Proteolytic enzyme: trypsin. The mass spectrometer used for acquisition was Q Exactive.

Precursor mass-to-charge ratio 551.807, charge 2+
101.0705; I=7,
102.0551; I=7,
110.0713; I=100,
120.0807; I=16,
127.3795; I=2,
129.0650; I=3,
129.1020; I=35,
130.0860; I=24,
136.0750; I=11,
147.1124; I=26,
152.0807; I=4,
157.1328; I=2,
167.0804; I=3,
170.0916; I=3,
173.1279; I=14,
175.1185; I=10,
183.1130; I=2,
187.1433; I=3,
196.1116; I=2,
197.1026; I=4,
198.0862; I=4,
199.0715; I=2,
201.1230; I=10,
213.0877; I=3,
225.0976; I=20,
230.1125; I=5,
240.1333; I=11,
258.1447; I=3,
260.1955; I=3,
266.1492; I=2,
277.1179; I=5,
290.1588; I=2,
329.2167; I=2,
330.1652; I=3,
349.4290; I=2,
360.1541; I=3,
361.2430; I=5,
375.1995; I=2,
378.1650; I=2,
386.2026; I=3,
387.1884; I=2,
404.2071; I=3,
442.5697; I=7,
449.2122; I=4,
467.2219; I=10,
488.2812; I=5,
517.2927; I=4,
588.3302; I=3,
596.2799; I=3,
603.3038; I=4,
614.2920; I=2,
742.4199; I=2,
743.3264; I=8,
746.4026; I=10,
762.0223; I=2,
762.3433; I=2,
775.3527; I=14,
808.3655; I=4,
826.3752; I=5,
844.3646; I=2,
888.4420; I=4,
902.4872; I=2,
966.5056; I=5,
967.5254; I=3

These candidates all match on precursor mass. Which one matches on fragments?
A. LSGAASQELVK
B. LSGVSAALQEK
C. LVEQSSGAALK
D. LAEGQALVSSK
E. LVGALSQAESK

Selected: B, LSGVSAALQEK. The number of matched b and y ions is 4 for A, 8 for B, 2 for C, 1 for D and 1 for E.

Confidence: confident, 99%
Fragment annotation:
- y1, 147.1124
- y3, 404.2071
- y4, 517.2927
- y5, 588.3302
- y7, 746.4026
- y9, 902.4872
- b2, 201.1230
- b3, 258.1447
- y1-H2O, 129.1020
- y1-NH3, 130.0860
- y3-H2O, 386.2026
- y3-NH3, 387.1884
- b2-H2O, 183.1130
- b3-H2O, 240.1333
- a2, 173.1279
- SAA internal, 230.1125
- Q immonium, 101.0705
- E immonium, 102.0551
Likely interfering peptide: HSLEFETIK/2 at m/z 552.29, with b2 225.0976, y2 260.1955, y3 361.2430, b4 467.2219, b5 614.2920, y8 966.5056